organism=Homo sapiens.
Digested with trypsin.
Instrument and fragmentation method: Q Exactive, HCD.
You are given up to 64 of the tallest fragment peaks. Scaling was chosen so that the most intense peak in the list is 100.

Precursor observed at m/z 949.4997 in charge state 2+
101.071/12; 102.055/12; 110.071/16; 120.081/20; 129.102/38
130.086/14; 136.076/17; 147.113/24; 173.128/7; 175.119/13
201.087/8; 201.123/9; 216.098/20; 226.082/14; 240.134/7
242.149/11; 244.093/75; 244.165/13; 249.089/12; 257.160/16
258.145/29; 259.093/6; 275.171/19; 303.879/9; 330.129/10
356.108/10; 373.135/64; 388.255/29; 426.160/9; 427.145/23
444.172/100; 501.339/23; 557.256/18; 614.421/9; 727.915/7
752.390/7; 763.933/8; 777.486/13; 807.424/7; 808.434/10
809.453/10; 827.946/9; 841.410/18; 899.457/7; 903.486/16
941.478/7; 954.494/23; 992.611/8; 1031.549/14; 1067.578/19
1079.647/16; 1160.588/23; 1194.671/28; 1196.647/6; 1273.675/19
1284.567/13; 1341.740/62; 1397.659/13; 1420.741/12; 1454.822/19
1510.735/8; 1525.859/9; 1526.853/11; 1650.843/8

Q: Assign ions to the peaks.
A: 444.172: b4, 244.093: b2, 373.135: b3, 1341.740: y11, 129.102: y1-H2O, 258.145: y2-NH3, 388.255: y3, 1194.671: y10, 147.113: y1, 501.339: y4, 427.145: b4-NH3, 216.098: a2, 120.081: Imm-F, 1454.822: y12, 275.171: y2, 557.256: b5, 136.076: Imm-Y, 1079.647: y9, 257.160: y2-H2O, 130.086: y1-NH3, 226.082: b2-H2O, 1397.659: b12, 777.486: y6, 1284.567: b11, 102.055: Imm-E, 101.071: Imm-Q, 1526.853: y13 iso1, 242.149: internal-LQ, 330.129: internal-EEA, 356.108: b3-NH3, 426.160: b4-H2O, 614.421: y5, 1525.859: y13, 1510.735: b13, 201.087: internal-EA, 992.611: y8, 727.915: y12²⁺, 259.093: internal-EE

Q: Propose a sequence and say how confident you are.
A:
1) NEEAIFDSSKYIILQK (high, 99%)

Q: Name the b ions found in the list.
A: b2, b3, b4, b5, b11, b12 and b13.